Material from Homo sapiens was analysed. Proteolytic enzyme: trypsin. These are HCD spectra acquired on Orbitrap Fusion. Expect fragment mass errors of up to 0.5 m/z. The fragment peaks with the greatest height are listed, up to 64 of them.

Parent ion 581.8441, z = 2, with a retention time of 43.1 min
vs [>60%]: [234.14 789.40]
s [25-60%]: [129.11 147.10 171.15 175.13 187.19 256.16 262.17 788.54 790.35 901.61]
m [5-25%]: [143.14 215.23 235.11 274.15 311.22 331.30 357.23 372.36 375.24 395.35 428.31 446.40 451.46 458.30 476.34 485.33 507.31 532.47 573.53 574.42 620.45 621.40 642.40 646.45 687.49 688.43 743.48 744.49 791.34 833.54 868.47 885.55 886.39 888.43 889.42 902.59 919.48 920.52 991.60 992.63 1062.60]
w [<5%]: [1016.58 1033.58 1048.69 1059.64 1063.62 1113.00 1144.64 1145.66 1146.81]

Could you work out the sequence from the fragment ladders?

The precursor ion (m/z 581.8441, charge 2+) has a neutral mass of 1161.674 Da.

Series: y; read from: C-terminus; start: water plus a proton (19.018):
y1 147.10: +128.08 = K/Q
y3 331.30: +184.20 = a mass that would fit A + L/I, or P + S
y4 446.40: +115.10 = D
y5 574.42: +128.02 = K/Q
y6 687.49: +113.07 = L/I
y7 788.54: +101.05 = T
y8 901.61: +113.07 = L/I
y9 1048.69: +147.08 = F
Intact peptide (MH+) less the final y ion: 113.99 = N

b-ion series, N-terminus onward, starting at 1.007 (a proton):
b2 262.17: +261.16 = a mass that would fit F + N, or M(+15.99) + N
b3 375.24: +113.07 = L/I
b4 476.34: +101.10 = T
b? 1016.58: +540.24 = a stretch of undetermined residues
Spacing between the final b ion and MH+ minus water: 128.09 = K/Q

That gives NFLTL(K/Q)D{184.20}(K/Q); these steps do not settle the rest. L stands for leucine or isoleucine, which have the same mass.

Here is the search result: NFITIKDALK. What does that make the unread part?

AL accounts for the 184.20 gap (calc. 184.121).
Total: 1161.676 Da calculated, 1161.674 Da from the precursor.

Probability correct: 0.99
Peak annotations:
147.10  y1
331.30  y3
446.40  y4
574.42  y5
687.49  y6
788.54  y7
901.61  y8
451.46  y8++
1048.69  y9
262.17  b2
375.24  b3
476.34  b4
1016.58  b9
129.11  y1-H2O
428.31  y4-H2O
357.23  b3-H2O
458.30  b4-H2O
885.55  b8-H2O
234.14  a2
688.43  y6 isotope
902.59  y8 isotope